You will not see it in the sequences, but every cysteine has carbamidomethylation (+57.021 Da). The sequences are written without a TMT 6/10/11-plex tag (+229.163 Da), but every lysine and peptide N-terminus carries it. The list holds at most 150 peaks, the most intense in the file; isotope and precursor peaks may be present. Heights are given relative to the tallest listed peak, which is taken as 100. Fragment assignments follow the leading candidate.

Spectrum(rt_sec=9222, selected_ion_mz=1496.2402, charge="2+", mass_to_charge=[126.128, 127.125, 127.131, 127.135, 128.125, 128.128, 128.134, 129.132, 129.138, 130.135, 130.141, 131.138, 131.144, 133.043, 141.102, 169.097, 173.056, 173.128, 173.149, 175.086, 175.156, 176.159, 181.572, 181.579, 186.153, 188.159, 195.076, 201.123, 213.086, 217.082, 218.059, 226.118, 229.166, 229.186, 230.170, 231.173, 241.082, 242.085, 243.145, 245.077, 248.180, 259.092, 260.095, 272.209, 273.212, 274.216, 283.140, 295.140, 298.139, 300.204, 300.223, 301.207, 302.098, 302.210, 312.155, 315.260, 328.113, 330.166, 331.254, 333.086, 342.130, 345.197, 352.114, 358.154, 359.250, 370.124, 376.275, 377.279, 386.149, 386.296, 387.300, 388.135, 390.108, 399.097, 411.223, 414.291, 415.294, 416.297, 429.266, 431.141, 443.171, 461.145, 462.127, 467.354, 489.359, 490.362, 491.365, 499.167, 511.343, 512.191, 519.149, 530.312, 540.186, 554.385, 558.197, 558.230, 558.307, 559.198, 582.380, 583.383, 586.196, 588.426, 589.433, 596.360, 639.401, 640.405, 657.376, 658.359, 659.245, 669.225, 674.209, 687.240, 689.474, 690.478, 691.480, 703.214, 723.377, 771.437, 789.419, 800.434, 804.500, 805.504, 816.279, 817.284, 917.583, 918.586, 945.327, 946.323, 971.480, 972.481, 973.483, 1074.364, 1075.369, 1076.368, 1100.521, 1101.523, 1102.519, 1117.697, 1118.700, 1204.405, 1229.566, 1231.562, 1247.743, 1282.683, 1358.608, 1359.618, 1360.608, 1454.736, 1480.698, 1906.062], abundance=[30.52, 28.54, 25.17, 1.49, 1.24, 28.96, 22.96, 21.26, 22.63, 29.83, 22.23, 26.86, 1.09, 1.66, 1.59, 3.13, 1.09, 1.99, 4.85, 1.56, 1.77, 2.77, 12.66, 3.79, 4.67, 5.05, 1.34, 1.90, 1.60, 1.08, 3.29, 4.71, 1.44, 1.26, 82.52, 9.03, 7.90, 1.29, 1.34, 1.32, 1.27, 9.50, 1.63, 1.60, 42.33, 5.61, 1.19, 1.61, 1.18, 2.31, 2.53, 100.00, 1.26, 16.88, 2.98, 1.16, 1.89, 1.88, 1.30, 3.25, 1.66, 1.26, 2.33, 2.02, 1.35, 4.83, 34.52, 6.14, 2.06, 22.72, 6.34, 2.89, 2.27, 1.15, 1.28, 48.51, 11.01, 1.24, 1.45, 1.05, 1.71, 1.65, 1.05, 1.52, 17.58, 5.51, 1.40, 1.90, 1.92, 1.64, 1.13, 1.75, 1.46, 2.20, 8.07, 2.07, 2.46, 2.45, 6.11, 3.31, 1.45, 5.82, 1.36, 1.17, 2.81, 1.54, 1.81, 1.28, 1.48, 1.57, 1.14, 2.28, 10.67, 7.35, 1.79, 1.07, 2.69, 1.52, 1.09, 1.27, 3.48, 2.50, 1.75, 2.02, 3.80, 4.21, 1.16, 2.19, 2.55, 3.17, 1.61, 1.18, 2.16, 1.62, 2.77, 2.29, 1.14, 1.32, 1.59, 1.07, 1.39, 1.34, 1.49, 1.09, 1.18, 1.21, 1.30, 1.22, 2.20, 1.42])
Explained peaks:
y1: 376.275
y2: 489.359
y3: 588.426
y4: 689.474
y5: 804.500
y6: 917.583
y8: 1117.697
b1: 301.207
b2: 414.291
b3: 511.343
b4: 582.380
b5: 639.401
b8: 971.480
b9: 1100.521
b10: 1229.566
b11: 1358.608
y1-NH3: 359.250
a1: 273.212
a2: 386.296
a4: 554.385
internal-PA-CO: 141.102
internal-PA: 169.097
internal-GD: 173.056
internal-SI-CO: 173.128
internal-SI: 201.123
internal-ES: 217.082
internal-GC: 218.059
internal-PAG: 226.118
internal-EE-H2O: 241.082
internal-DE: 245.077
internal-EE: 259.092
internal-GDE: 302.098
internal-ESI-H2O: 312.155
internal-ESI: 330.166
internal-CGD: 333.086
internal-EEE-H2O: 370.124
internal-PAGC: 386.149
internal-EEE: 388.135
internal-GCGD: 390.108
internal-GDEE: 431.141
internal-PAGCG: 443.171
internal-CGDE: 462.127
internal-PAGCGD: 558.197
imm C(cam): 133.043
tag ion: 230.170
reporter ion: 126.128
reporter ion: 127.125
reporter ion: 127.131
reporter ion: 127.135
reporter ion: 128.125
reporter ion: 128.128
reporter ion: 128.134
reporter ion: 129.132
reporter ion: 129.138
reporter ion: 130.135
reporter ion: 130.141
reporter ion: 131.138
reporter ion: 131.144
tag ion iso1: 231.173
internal-EE-H2O iso1: 242.085
internal-EE iso1: 260.095
a1 iso1: 274.216
b1 iso1: 302.210
y1 iso1: 377.279
a2 iso1: 387.300
b2 iso1: 415.294
b2 iso2: 416.297
y2 iso1: 490.362
y2 iso2: 491.365
internal-PAGCGD iso1: 559.198
b4 iso1: 583.383
y3 iso1: 589.433
b5 iso1: 640.405
y4 iso1: 690.478
y4 iso2: 691.480
y5 iso1: 805.504
y6 iso1: 918.586
b9 iso1: 1101.523
b9 iso2: 1102.519
y8 iso1: 1118.700
b11 iso1: 1359.618
Suggested sequence: AIPAGCGDEEEEEEESILDTVLK 0.99
Elemental formula: C121[13C]8H209N27[15N]2O49S | Monoisotopic mass: 2990.4684 Da | Error: -0.8 ppm | Bonds covered: 16 of 22 | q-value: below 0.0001 | Taxon: Mus musculus | Measured neutral mass: 2990.466 Da

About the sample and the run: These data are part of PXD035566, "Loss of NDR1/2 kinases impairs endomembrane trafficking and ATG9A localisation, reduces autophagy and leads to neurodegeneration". The sample originates from Mus musculus. Conditions of this sample: strain: C57BL/6J background; material: hippocampus; time: postnatal day 20; extract: total proteome (phospho-enrichment flow-through), high-pH reversed-phase fraction; tmt mix: 5 control and 5 Ndr1/2 double knockout hippocampi; fraction: high-pH fraction 4. Proteins were proteolysed with trypsin. Which instrument and fragmentation? Orbitrap Eclipse and HCD.